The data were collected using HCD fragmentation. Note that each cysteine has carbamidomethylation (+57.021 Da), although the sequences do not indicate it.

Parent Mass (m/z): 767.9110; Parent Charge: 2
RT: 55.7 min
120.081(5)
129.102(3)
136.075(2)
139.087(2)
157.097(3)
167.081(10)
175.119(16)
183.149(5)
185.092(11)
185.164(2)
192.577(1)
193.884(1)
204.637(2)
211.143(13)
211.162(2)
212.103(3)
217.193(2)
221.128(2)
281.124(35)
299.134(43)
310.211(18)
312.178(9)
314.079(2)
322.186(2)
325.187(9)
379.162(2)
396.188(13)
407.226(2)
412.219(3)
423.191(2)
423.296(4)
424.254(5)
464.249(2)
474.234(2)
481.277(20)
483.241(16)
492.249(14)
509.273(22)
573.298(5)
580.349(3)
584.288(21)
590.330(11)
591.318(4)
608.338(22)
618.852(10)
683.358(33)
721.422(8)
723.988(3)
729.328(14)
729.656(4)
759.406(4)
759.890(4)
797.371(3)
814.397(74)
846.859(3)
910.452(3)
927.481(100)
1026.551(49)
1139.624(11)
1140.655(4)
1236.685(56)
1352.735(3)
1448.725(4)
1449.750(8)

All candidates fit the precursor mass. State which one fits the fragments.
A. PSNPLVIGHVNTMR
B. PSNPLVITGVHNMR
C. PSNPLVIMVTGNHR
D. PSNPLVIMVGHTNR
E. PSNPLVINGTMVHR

Answer: C

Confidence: 99%
Peak annotations: y8 (927.481), y7 (814.397), y11 (1236.685), y9 (1026.551), b3 (299.134), b3-18 (281.124), y6 (683.358), b6 (608.338), b5 (509.273), y5 (584.288), a5 (481.277), PLV internal (310.211), y1 (175.119), y4 (483.241), b5-17 (492.249), b4 (396.188), PL internal (211.143), b2 (185.092), y10 (1139.624), b6-18 (590.330), b2-18 (167.081), y11(2+) (618.852), NPL internal (325.187), y2 (312.178), b7 (721.422), NPLV internal (424.254), PL-28 internal (183.149), b6-17 (591.318), PLVI internal (423.296), y7-17 (797.371), SNPL internal (412.219), a2 (157.097), y8-17 (910.452), NP internal (212.103), y8(2+) (464.249), b4-17 (379.162)